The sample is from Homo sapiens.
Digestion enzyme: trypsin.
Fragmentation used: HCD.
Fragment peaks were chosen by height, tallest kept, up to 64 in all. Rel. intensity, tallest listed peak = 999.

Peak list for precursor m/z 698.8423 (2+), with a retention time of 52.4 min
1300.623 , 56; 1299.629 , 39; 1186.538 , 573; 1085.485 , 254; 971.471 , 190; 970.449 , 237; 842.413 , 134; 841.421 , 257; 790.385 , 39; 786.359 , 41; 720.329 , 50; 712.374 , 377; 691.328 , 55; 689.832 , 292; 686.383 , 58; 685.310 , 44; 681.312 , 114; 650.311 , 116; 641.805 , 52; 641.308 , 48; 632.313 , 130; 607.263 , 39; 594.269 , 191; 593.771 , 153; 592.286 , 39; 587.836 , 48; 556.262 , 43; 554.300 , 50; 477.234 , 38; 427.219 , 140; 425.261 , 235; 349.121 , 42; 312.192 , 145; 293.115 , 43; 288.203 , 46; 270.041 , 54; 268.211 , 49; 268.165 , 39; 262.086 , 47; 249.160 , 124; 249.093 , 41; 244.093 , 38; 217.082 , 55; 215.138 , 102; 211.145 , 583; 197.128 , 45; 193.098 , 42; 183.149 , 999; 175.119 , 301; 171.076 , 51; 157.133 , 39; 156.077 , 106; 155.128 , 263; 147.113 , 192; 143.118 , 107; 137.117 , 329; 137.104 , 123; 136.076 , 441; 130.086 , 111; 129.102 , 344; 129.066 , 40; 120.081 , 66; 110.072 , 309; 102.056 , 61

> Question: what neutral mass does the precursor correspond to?
The calculation (m/z − 1.00728) × 2 returns 1395.670 Da.

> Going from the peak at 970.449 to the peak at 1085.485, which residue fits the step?
A difference of 115.036 is observed; it matches aspartate (D), residue mass 115.027.

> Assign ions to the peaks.
175.119 is y1, 288.203 is y2, 425.261 is y3, 554.300 is y4, 712.374 is y6, 841.421 is y7, 970.449 is y8, 1085.485 is y9, 1186.538 is y10, 593.771 is y10²⁺, 1299.629 is y11, 650.311 is y11²⁺, 211.145 is b2, 312.192 is b3, 427.219 is b4, 556.262 is b5, 685.310 is b6, 641.308 is y11-H2O²⁺, 641.805 is y11-NH3²⁺, 183.149 is a2, 689.832 is prec-H2O²⁺, 197.128 is internal-LT-H2O, 215.138 is internal-LT, 217.082 is internal-TD, 102.056 is imm. E, 110.072 is imm. H, 594.269 is y10²⁺ M+1, 1300.623 is y11 M+1

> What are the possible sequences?
PLTDEEGTEHLR
Confidence: near certain

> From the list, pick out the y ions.
y1, y2, y3, y4, y6, y7, y8, y9, y10 and y11.

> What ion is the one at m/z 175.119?
m/z 175.119 is assigned as y1, that is, the last residue (R), charge 1+.